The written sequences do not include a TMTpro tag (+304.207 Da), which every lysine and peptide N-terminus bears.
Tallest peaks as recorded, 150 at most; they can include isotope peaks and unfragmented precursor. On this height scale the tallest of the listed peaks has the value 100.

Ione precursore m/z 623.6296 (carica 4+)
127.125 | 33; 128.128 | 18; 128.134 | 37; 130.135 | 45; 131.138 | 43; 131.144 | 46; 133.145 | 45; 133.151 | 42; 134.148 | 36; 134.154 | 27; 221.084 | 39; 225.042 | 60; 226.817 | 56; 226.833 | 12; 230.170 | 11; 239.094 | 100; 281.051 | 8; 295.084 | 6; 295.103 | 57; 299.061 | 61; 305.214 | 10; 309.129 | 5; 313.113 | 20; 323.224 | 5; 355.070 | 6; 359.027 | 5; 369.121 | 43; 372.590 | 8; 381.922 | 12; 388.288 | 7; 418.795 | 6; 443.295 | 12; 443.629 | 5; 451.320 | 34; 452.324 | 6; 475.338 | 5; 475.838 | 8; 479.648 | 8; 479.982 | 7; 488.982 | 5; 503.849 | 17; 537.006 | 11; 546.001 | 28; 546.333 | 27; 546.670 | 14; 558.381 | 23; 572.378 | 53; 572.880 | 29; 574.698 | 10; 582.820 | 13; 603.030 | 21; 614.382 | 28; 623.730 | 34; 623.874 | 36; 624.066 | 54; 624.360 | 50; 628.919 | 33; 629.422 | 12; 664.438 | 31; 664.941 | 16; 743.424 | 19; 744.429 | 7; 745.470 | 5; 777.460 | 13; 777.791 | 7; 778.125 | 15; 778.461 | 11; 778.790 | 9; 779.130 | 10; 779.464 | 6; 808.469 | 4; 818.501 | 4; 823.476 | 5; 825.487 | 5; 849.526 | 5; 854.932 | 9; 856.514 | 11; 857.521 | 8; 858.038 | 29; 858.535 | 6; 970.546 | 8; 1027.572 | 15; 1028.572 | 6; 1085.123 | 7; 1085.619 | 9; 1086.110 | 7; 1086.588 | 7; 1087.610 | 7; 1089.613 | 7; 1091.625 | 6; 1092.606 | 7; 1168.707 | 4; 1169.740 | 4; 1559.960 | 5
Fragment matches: y1 (451.320), y2 (614.382), y3 (743.424), y4 (856.514), y5 (970.546), y6 (1027.572), y7 2+ (582.820), b2 2+ (418.795), b3 2+ (475.338), b4 2+ (503.849), b5 2+ (572.378), b5 3+ (381.922), b6 2+ (628.919), b7 2+ (664.438), b7 3+ (443.295), b8 3+ (488.982), b10 2+ (818.501), b10 3+ (546.001), int HGN (309.129), whole tag (305.214), reporter ion (127.125), reporter ion (128.128), reporter ion (128.134), reporter ion (130.135), reporter ion (131.138), reporter ion (131.144), reporter ion (133.145), reporter ion (133.151), reporter ion (134.148), reporter ion (134.154), b7 3+ iso1 (443.629), y1 iso1 (452.324), b10 3+ iso1 (546.333), b10 3+ iso2 (546.670), b5 2+ iso1 (572.880), b6 2+ iso1 (629.422), b7 2+ iso1 (664.941), y3 iso1 (744.429), y4 iso1 (857.521), y6 iso1 (1028.572)
Top candidate: KVIGHLAHGNLEYK (confident)
Calculated monoisotopic mass: 2490.4892 Da; Precursor mass error: +0.0 ppm; Intensity explained: 47%; Bond coverage: 12 of 13; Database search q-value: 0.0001; Precursor neutral mass: 2490.489 Da

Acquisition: Enzyme: trypsin. Spectra from Orbitrap Fusion Lumos.